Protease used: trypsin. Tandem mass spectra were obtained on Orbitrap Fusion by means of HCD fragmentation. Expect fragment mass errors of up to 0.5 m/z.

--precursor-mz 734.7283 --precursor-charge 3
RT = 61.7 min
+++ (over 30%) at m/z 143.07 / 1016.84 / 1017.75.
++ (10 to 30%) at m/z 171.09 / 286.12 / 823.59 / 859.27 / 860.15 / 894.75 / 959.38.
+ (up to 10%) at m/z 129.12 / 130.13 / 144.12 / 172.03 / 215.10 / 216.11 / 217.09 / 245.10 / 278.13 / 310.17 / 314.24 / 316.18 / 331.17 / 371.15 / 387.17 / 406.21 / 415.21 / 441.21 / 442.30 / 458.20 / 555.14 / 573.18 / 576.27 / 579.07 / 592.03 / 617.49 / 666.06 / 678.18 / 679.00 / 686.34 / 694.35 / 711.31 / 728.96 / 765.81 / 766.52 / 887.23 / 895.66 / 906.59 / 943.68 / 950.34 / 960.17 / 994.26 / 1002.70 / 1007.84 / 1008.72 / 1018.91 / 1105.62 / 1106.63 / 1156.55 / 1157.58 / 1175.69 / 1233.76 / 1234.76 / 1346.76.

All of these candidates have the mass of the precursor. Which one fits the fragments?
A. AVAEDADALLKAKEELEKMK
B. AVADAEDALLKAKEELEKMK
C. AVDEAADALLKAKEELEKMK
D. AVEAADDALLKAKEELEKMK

C, i.e. AVDEAADALLKAKEELEKMK.

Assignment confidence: 0.99
Annotated peaks: 129.12 -> y1-H2O | 143.07 -> a2 | 171.09 -> b2 | 278.13 -> y2 | 286.12 -> b3 | 406.21 -> y3 | 415.21 -> b4 | 617.49 -> y10^2 | 823.59 -> y14^2 | 859.27 -> y15^2 | 894.75 -> y16^2 | 906.59 -> y7 | 959.38 -> y17^2 | 1016.84 -> y18^2 | 1105.62 -> y9 | 1106.63 -> y9 isotope | 1233.76 -> y10 | 1234.76 -> y10 isotope | 1346.76 -> y11